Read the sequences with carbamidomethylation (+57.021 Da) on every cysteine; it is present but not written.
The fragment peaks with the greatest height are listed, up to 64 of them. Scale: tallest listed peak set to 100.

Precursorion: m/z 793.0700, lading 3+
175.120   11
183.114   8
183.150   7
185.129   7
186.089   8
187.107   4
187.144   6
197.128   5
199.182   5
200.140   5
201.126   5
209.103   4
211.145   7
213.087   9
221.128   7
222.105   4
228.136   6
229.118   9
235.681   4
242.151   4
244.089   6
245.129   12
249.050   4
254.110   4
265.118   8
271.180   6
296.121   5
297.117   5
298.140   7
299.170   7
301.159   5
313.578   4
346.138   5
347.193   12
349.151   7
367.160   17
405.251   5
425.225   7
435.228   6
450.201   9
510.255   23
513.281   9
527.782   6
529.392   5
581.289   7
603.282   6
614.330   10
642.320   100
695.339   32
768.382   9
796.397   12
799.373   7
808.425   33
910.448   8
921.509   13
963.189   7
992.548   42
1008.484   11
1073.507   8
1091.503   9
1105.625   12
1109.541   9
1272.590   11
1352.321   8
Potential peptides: {"RDAGIEPGPDTYLALLNAYAEK": "99%"}
Monoisotopic mass: 2376.1961 Da; Intensity explained: 61%; Bond coverage: 13 of 21; Taxon: Homo sapiens; Observed mass: 2376.188 Da; Order taken from the database: R1-I5, P7-G8, P9-D10, A20-K22
Interpreted peaks: 185.129 -> int. LA, 186.089 -> int. NA, 200.140 -> int. LN-CO, 213.087 -> int. PD, 228.136 -> int. LN, 242.151 -> int. AGI, 265.118 -> int. TY, 299.170 -> int. LNA, 347.193 -> y3+, 349.151 -> int. NAY, 510.255 -> y4+, 513.281 -> b5+, 581.289 -> y5+, 614.330 -> a6+, 642.320 -> b6+, 695.339 -> y6+, 796.397 -> b8+, 808.425 -> y7+, 921.509 -> y8+, 992.548 -> y9+, 1008.484 -> b10+, 1091.503 -> b11-H2O+, 1105.625 -> y10+, 1109.541 -> b11+, 1272.590 -> b12+

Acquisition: Material from Homo sapiens was analysed. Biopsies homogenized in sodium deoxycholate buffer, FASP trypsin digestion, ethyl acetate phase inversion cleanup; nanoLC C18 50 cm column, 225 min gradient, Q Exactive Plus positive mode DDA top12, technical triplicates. The sample: material: colon mucosa biopsy (sigmoid); clinical group: ulcerative colitis (non-inflamed tissue); method: nanoLC C18, Q Exactive Plus, positive DDA, label-free. MS/MS fragmentation: HCD.